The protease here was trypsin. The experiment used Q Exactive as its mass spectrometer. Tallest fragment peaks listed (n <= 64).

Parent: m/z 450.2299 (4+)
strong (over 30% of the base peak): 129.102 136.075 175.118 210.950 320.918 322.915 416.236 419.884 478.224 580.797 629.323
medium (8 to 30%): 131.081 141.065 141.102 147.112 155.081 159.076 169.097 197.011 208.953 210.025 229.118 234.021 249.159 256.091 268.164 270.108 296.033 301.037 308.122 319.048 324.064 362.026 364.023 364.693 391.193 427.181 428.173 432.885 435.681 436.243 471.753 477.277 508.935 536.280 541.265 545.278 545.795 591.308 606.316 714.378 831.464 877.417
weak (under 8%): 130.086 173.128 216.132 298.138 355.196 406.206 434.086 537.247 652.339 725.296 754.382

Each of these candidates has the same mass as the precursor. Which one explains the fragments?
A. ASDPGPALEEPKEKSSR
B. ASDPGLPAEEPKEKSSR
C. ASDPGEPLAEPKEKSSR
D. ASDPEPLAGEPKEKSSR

(B)
Matched b and y ions: 10 for A, 14 for B, 9 for C and 8 for D.

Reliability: 99%
Interpreted peaks: a2+ (131.081), b2-H2O+ (141.065), b2+ (159.076), y1+ (175.118), b3-H2O+ (256.091), internal PGL (268.164), internal DPG (270.108), internal PAE (298.138), internal EPK (355.196), y7++ (416.236), y11+++ (419.884), internal PAEE (427.181), b5+ (428.173), y8-H2O++ (471.753), y4+ (477.277), y14+++ (508.935), y9-H2O++ (536.280), b6+ (541.265), y9++ (545.278), y10++ (580.797), y5+ (606.316), y11++ (629.323), y13++ (714.378), y14-NH3++ (754.382), y7+ (831.464)
Likely also present: SGYLSSER (2+, m/z 449.72): b3+ (308.122), y3+ (391.193), y4+ (478.224), y5+ (591.308)